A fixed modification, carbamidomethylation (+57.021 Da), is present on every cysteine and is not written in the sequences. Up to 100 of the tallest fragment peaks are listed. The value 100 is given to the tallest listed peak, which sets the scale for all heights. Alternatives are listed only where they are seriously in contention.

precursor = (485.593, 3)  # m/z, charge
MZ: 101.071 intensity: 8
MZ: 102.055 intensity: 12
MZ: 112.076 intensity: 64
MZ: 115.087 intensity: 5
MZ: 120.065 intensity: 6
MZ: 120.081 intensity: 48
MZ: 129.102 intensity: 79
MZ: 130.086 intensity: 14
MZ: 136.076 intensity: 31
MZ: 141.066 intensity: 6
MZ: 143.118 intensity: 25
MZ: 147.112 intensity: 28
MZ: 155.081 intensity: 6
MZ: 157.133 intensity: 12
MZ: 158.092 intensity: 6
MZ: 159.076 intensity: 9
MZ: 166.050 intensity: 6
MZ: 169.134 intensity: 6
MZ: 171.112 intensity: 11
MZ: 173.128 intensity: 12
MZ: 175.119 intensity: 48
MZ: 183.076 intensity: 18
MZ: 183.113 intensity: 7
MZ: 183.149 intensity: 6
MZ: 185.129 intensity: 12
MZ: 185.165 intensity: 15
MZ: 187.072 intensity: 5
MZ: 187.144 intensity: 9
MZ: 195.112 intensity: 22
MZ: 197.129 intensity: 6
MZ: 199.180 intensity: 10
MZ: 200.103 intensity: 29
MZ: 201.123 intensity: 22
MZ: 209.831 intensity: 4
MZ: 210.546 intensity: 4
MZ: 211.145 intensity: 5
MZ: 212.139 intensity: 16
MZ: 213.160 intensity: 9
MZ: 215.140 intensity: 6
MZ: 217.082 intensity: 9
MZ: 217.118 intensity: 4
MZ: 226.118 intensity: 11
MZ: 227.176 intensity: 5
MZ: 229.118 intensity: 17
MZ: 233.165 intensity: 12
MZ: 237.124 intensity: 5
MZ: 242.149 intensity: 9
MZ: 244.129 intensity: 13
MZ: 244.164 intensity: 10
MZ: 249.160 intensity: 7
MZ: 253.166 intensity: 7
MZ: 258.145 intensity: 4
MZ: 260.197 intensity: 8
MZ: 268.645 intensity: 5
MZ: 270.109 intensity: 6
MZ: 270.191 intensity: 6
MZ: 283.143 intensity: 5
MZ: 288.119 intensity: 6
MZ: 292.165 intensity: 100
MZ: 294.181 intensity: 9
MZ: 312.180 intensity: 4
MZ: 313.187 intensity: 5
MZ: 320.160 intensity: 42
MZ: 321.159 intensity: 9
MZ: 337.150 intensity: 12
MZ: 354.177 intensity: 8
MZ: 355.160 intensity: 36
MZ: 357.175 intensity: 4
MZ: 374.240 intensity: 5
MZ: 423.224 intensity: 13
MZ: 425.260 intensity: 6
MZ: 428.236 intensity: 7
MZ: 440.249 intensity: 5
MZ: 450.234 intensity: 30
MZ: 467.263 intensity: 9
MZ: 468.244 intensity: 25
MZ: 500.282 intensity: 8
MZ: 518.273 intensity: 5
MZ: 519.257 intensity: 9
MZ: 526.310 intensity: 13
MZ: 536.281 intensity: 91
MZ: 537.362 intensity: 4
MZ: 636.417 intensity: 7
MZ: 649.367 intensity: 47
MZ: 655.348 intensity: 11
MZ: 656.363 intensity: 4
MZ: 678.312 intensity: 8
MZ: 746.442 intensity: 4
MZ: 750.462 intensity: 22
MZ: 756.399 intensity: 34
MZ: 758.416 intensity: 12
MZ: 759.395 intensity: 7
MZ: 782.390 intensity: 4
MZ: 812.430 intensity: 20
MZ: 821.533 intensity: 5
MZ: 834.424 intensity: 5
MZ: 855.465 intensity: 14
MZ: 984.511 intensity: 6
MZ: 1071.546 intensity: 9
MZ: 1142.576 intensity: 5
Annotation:
  101.071 imm(Q)
  102.055 imm(E)
  158.092 y1-NH3
  175.119 y1
  183.076 b2-NH3
  200.103 b2
  270.109 internal ASE-H2O
  288.119 internal ASE
  312.180 y2
  313.187 b3
  425.260 y3
  428.236 y7^2+
  526.310 y4
  536.281 y9^2+
  655.348 y5
  756.399 y6
  782.390 b8-H2O
  855.465 y7
  984.511 y8
  1071.546 y9
  1142.576 y10
Sequence: AQIASEVTETIHR, probability 99%
Calculated monoisotopic mass: 1453.7525 Da
Explained intensity: 23%
Backbone bonds with an ion: 11 of 12
Order taken from the database: A1-Q2

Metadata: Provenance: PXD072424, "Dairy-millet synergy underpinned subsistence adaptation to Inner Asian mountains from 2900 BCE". Palaeoproteomic analysis of archaeological human dental calculus from a long-used mountain cemetery, spanning about 3000 BCE to 1400 CE. It traces dairy consumption, including the milk species, over time alongside isotope evidence for millet consumption. Each run is calculus from one individual, with one individual injected twice. Conditions of this sample: organism: Homo sapiens; material: dental calculus; extract: EDTA demineralization, FASP tryptic digest. Digested with trypsin. The spectra were recorded on Q Exactive HF.